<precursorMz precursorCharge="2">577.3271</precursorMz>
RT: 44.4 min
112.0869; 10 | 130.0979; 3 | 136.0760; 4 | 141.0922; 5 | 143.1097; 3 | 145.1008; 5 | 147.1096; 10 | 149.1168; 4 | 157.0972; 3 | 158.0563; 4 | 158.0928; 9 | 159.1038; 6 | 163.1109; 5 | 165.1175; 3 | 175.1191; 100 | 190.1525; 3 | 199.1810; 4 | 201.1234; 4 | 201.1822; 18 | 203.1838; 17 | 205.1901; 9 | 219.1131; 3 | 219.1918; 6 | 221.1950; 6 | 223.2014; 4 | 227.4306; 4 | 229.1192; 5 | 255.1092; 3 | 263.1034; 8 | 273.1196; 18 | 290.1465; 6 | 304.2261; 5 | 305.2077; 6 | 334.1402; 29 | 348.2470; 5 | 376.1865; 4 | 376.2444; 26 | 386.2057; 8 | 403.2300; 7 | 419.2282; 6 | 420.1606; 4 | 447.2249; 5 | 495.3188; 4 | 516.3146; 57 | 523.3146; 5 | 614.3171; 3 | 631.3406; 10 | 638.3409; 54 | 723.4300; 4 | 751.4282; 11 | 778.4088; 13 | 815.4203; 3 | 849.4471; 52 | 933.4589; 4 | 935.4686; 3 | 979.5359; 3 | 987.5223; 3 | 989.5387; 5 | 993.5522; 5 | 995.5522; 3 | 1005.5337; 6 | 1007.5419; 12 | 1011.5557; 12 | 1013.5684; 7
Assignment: (+304.21)-AFDIIDR
Est. probability: 0.99
Formula: C45[13C]7H84N13[15N]O15; Monoisotopic mass: 1152.6446 Da; Mass error: -4.3 ppm; Share of listed intensity explained: 55%; Bond coverage: 6 of 6; Taxon: Capra hircus; Neutral mass: 1152.640 Da; Residues the ladder does not order: none
Fragment matches:
immonium R-17: 112.0869
y1-17: 158.0928
y1: 175.1191
DI-28 internal: 201.1234
DI internal: 229.1192
FD internal: 263.1034
y2-17: 273.1196
y2: 290.1465
FDI internal: 376.1865
b1: 376.2444
y3-17: 386.2057
y3: 403.2300
a2: 495.3188
y4: 516.3146
b2: 523.3146
y5-17: 614.3171
y5: 631.3406
b3: 638.3409
a4: 723.4300
b4: 751.4282
y6: 778.4088
b6: 979.5359

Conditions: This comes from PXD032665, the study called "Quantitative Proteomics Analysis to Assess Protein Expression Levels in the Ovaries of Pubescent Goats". The biological material was derived from Capra hircus. The sample: strain: Anhui white goat; material: ovary; itraq mix: prepubertal and pubertal ovaries. The sample was digested using trypsin. Measurements were performed with Q Exactive HF as the instrument.